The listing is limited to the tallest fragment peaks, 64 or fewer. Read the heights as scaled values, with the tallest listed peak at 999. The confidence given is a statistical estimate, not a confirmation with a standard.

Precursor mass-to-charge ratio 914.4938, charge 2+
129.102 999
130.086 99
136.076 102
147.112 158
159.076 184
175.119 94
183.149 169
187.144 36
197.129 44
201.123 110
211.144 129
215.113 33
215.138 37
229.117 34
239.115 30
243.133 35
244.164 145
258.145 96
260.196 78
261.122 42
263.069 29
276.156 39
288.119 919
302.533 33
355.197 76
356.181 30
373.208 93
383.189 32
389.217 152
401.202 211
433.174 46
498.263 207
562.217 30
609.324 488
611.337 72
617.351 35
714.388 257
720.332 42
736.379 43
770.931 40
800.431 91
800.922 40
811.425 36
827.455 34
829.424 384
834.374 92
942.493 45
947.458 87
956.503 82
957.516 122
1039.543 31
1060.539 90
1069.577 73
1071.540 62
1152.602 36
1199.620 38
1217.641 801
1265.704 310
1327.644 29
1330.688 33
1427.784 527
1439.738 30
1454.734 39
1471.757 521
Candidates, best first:
1) TGEIPIPYKPDIDLEK [99%]
Monoisotopic mass: 1826.9666 Da; Mass error: +3.5 ppm; Cleavages seen: 11 of 15; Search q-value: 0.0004; Neutral mass: 1826.973 Da
Peak labels:
129.102 999 y1-H2O
130.086 99 y1-NH3
136.076 102 imm Y
147.112 158 y1
159.076 184 b2
175.119 94 ?
183.149 169 internal-IP-CO
187.144 36 ?
197.129 44 ?
201.123 110 internal-DI-CO
211.144 129 internal-IP
215.113 33 ?
215.138 37 internal-EI-CO
229.117 34 internal-DI
239.115 30 ?
243.133 35 internal-EI
244.164 145 ?
258.145 96 y2-H2O
260.196 78 ?
261.122 42 internal-PY
263.069 29 ?
276.156 39 y2
288.119 919 b3
302.533 33 ?
355.197 76 ?
356.181 30 ?
373.208 93 a4
383.189 32 b4-H2O
389.217 152 internal-PYK
401.202 211 b4
433.174 46 ?
498.263 207 b5
562.217 30 ?
609.324 488 y10(2+)
611.337 72 b6
617.351 35 y5
714.388 257 y12(2+)
720.332 42 ?
736.379 43 ?
770.931 40 y13(2+)
800.431 91 ?
800.922 40 ?
811.425 36 y7-H2O
827.455 34 ?
829.424 384 y7
834.374 92 ?
942.493 45 ?
947.458 87 ?
956.503 82 ?
957.516 122 y8
1039.543 31 ?
1060.539 90 ?
1069.577 73 ?
1071.540 62 ?
1152.602 36 ?
1199.620 38 y10-H2O
1217.641 801 y10
1265.704 310 ?
1327.644 29 ?
1330.688 33 ?
1427.784 527 y12
1439.738 30 b13
1454.734 39 ?
1471.757 521 ?

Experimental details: Proteins were proteolysed with trypsin. MS/MS acquired on Q Exactive HF.